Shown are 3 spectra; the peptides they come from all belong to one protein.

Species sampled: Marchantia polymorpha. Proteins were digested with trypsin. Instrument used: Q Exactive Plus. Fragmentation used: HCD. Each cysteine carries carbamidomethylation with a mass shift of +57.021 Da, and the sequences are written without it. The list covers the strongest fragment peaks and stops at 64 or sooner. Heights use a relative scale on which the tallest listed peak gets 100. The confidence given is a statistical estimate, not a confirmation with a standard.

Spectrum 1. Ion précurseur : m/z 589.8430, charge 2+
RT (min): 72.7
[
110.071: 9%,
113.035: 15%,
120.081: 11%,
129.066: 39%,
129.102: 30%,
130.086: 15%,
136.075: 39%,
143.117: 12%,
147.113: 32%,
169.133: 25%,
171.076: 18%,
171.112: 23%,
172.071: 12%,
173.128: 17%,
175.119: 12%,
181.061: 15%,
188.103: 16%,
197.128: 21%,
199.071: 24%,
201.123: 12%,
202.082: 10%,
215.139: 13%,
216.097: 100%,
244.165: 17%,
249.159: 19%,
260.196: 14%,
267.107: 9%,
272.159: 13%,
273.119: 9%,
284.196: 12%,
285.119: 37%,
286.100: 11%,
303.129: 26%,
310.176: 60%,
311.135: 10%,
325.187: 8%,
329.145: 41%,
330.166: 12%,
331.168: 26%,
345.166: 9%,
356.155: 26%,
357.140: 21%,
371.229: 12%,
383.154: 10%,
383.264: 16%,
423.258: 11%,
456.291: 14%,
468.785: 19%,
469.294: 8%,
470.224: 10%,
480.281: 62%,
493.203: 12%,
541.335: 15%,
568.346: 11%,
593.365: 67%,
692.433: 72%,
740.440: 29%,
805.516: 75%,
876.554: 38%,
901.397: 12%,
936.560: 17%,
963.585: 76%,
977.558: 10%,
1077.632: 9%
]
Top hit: TNSALVIGIYK [firm, 99%]
Fragment matches: 129.102 y1-H2O, 130.086 y1-NH3, 136.075 imm(Y), 143.117 internal-IG-CO, 147.113 y1, 171.112 internal-IG, 188.103 a2, 199.071 b2-NH3, 202.082 internal-NS, 216.097 b2, 272.159 internal-SAL, 273.119 internal-NSA, 284.196 internal-ALV, 285.119 b3-H2O, 286.100 b3-NH3, 303.129 b3, 310.176 y2, 356.155 b4-H2O, 357.140 b4-NH3, 371.229 internal-SALV, 383.264 internal-LVIG, 423.258 y3, 470.224 b5-NH3, 480.281 y4, 593.365 y5, 692.433 y6, 805.516 y7, 876.554 y8, 963.585 y9, 1077.632 y10

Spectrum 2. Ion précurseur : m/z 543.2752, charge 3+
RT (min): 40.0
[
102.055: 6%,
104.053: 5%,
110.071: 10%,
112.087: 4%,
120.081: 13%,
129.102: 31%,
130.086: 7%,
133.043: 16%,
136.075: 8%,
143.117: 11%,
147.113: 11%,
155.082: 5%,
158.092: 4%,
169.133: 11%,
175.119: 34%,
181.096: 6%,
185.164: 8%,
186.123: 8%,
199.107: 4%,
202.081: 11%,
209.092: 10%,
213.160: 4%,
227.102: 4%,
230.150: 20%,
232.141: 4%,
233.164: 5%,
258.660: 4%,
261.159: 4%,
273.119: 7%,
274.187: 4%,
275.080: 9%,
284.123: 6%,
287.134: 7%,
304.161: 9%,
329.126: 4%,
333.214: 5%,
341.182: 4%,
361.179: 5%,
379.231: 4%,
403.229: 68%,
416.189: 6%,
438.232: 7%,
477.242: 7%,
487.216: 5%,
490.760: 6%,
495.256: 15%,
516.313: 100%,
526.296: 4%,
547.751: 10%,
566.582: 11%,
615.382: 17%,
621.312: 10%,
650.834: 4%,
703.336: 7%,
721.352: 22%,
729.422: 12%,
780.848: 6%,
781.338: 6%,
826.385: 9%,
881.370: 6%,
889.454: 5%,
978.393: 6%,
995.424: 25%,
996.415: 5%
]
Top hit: EPTKGPECNVIVER [firm, 99%]
Fragment matches: 102.055 a1, 112.087 imm(R-NH3), 133.043 imm(C(cam)), 155.082 internal-GP, 158.092 y1-NH3, 175.119 y1, 185.164 internal-VI-CO, 186.123 internal-KG, 199.107 a2, 209.092 b2-H2O, 213.160 internal-VI, 227.102 b2, 230.150 internal-TK, 258.660 y4^2+, 275.080 internal-CN, 284.123 internal-GPE, 287.134 y2-NH3, 304.161 y2, 361.179 b7-H2O^2+, 403.229 y3, 438.232 b4-H2O, 495.256 b5-H2O, 516.313 y4, 547.751 b10-H2O^2+, 615.382 y5, 650.834 y11^2+, 721.352 b7-H2O, 729.422 y6, 889.454 y7, 995.424 b9-H2O, 996.415 b9-NH3

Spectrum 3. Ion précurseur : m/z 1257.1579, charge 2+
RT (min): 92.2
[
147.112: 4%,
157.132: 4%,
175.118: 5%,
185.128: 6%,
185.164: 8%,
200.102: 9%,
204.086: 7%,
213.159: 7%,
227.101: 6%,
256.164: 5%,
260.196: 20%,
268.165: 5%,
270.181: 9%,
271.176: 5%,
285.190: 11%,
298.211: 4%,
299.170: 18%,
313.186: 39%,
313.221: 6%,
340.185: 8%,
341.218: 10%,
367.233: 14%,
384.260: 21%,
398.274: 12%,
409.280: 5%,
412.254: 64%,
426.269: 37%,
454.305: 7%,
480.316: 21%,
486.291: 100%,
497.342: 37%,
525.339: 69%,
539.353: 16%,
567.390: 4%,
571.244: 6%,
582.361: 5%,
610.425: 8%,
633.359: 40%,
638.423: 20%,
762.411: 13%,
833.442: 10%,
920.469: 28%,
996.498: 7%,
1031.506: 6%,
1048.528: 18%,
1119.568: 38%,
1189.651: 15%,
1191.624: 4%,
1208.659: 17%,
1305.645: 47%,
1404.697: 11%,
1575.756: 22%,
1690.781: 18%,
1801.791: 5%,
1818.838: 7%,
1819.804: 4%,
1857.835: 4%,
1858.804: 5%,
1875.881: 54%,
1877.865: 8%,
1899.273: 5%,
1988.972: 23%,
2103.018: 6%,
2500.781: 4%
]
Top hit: LVGAAIIGQDGNVWAQSAEFPELK [firm, 99%]
Fragment matches: 147.112 y1, 157.132 internal-AI-CO, 185.128 internal-AI, 185.164 a2, 200.102 internal-AQ, 213.159 b2, 227.101 internal-PE, 256.164 internal-AAI, 260.196 y2, 270.181 b3, 298.211 internal-AII, 299.170 internal-IGQ, 313.186 internal-GAAI, 313.221 a4, 340.185 internal-PEL, 341.218 b4, 384.260 a5, 412.254 b5, 486.291 y4, 497.342 a6, 525.339 b6, 610.425 a7, 633.359 y5, 638.423 b7, 833.442 y7, 920.469 y8, 1031.506 y9-NH3, 1048.528 y9, 1119.568 y10, 1191.624 b13-NH3, 1208.659 b13, 1305.645 y11, 1875.881 y17, 1988.972 y18

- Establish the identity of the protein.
  Profilin (AXG93_2139s1040, A0A176WLP3).

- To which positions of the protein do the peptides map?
  LVGAAIIGQDGNVWAQSAEFPELK (21-44), TNSALVIGIYK (92-102), EPTKGPECNVIVER (103-116).

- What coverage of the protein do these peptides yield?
  Together they cover 49 out of 126 residues (39%).